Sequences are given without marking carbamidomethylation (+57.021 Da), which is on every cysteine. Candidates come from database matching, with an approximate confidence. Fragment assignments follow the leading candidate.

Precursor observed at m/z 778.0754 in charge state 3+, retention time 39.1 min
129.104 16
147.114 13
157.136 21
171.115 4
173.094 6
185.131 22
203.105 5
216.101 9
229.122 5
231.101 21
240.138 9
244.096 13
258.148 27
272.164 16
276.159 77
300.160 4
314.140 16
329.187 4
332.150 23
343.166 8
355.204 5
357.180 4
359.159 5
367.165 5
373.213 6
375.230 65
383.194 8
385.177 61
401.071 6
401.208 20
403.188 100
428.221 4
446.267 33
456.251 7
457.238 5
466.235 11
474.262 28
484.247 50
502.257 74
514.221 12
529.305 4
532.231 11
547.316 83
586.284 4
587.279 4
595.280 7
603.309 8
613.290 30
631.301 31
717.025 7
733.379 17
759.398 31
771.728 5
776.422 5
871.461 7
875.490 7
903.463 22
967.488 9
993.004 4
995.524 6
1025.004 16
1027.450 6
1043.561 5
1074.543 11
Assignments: {"y1": 147.114, "y17 2+": 903.463, "y19 2+": 967.488, "y20 2+": 1025.004, "y21 2+": 1074.543, "b2": 185.131, "b5": 456.251, "y1-H2O": 129.104, "y17-CH4SO 2+": 871.461, "y20-CH4SO 2+": 993.004, "a2": 157.136}
Candidate: ALVDGAPTAIKEGVSKDDAEAM(ox)K - 45%; or ALVDGAPTALKEGVSKDDAEAM(ox)K - 45%

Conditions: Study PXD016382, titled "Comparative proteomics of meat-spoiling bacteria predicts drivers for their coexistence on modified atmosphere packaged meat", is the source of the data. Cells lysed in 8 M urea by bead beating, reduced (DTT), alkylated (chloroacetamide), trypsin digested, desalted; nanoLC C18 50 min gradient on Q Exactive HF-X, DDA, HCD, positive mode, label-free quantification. Sample details: material: bacterial cells; medium: meat simulation medium; time: exponential growth phase. enzyme=trypsin. Fragmentation was carried out by HCD, with Q Exactive HF-X as the instrument.